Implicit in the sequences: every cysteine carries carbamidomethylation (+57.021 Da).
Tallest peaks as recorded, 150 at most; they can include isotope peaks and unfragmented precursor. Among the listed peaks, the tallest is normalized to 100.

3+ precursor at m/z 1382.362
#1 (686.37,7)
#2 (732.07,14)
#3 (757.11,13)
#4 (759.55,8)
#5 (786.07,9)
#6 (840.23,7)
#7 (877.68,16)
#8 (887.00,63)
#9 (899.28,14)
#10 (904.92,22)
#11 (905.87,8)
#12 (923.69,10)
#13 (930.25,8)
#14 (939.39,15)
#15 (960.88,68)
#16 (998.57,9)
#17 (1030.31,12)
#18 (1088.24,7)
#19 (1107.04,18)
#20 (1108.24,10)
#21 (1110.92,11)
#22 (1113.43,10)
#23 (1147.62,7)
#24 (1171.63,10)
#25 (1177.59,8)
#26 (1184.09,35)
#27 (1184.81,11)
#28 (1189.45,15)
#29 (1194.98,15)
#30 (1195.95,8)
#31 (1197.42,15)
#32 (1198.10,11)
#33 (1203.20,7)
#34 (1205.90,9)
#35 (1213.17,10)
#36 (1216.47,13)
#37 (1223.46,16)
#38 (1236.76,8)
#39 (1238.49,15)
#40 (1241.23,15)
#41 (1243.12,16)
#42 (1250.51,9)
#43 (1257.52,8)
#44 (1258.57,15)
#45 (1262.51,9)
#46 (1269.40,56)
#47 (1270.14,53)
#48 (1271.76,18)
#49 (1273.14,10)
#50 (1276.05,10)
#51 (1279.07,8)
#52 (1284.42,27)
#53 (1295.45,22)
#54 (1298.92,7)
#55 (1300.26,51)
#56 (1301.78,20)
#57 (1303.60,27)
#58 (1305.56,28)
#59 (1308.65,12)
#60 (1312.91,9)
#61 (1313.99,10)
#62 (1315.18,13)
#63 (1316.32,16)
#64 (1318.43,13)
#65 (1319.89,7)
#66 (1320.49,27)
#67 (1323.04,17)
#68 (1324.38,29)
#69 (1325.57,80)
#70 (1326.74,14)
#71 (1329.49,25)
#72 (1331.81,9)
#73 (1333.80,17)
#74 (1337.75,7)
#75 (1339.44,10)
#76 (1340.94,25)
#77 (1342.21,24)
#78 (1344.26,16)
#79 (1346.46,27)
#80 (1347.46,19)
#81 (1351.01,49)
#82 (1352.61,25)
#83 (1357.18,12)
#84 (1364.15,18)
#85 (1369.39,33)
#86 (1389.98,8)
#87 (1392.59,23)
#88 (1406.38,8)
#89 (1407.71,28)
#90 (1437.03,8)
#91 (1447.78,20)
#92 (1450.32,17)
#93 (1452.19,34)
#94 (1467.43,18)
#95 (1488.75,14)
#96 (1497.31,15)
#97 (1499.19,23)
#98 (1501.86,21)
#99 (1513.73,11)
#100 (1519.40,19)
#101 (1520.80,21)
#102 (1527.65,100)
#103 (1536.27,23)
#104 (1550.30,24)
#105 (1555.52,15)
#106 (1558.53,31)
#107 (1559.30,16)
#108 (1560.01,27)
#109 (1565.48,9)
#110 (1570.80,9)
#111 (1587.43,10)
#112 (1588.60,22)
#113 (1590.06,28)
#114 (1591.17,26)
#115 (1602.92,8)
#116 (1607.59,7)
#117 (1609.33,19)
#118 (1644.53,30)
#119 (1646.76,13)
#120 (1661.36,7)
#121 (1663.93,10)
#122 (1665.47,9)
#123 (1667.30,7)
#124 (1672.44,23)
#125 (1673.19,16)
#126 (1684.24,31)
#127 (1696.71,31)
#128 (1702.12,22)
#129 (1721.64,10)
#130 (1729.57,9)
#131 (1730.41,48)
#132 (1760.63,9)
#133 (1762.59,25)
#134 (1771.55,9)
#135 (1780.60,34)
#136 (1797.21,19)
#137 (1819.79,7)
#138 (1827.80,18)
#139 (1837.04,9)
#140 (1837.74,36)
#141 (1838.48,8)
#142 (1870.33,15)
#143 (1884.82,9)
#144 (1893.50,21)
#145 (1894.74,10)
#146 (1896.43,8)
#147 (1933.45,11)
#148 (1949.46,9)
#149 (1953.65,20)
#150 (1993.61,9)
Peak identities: y13+ 1520.80, y16++ +FPR 960.88, y20++ 1184.81, y21++ +G 1213.17, y23++ +GG 1270.14, y24++ +S 1313.99, y26++ +YI 1452.19, y28++ +VD 1558.53, y31++ +DEV 1730.41, y32++ +T 1780.60, y33++ +I 1837.74, b6+ 686.37, b22-H2O++ 1177.59, b15+ or y30-H2O++ 1663.93
Sequences that fit:
- NPFLITDEVVDYISGGGFSNVFPRPPYQEEAVAQ[+0.9840]FLK [speculative, 15%]
- N[+0.9840]PFLITDEVVDYISGGGFSNVFPRPPYQEEAVAQFLK [speculative, 10%]
- NPFLITDEVVDYISGGGFSNVFPRPPYQ[+0.9840]EEAVAQFLK [speculative, 5%]
- anything else [fair, 70%]
The peaks do not settle the modification site.
Observed mass: 4144.064 Da

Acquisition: Digest: trypsin. The fragmentation method was CID. Fragment masses are of low resolution, good to about 0.5 m/z.